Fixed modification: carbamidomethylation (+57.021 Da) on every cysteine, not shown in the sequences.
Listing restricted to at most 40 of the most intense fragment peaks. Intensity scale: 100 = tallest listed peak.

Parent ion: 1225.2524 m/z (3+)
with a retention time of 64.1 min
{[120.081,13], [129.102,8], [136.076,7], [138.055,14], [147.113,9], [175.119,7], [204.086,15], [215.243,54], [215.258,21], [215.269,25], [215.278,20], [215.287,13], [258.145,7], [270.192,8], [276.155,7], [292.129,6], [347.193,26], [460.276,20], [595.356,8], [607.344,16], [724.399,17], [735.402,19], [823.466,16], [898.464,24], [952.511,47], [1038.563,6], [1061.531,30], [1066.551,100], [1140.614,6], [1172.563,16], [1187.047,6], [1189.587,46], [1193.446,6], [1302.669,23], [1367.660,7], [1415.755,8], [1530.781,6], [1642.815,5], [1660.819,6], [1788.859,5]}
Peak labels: 120.081 imm F | 129.102 y1-18 | 136.076 imm Y | 147.113 y1 | 258.145 y2-18 | 270.192 b2 | 276.155 y2 | 292.129 internal-QY | 347.193 y3 | 460.276 y4 | 595.356 b5 | 607.344 y5 | 724.399 b6 | 735.402 y6 | 823.466 b7 | 898.464 y7 | 952.511 b8 | 1038.563 a9 | 1061.531 y8 | 1066.551 b9 | 1172.563 y9-17 | 1189.587 y9 | 1302.669 y10 | 1367.660 b12 | 1415.755 y11 | 1530.781 y12 | 1788.859 y14
Suggested sequence: IRLPDEVENPGM(+15.99)NSGM(+15.99)LEEDLIQYYQFLAEK, 99%
Mods: oxidation on M12 and oxidation on M16
Measured neutral mass: 3672.735 Da
Order not fixed by the main ion series: I1-R2, L3-D5, P10-M12, N13-L17

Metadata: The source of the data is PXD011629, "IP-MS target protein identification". Antibody cross-linked to CNBr-activated Sepharose 4B, pull-down from membrane or nuclear extracts; target band excised from Coomassie-stained SDS-PAGE, in-gel digested; LC-MS/MS on Q Exactive or LTQ Orbitrap Velos. Sample conditions: material: SDS-PAGE gel band of immunoprecipitate; treatment: immunoprecipitation with monoclonal antibody; extract: antibody pull-down, in-gel digest. Digest: trypsin. Fragmentation technique: HCD.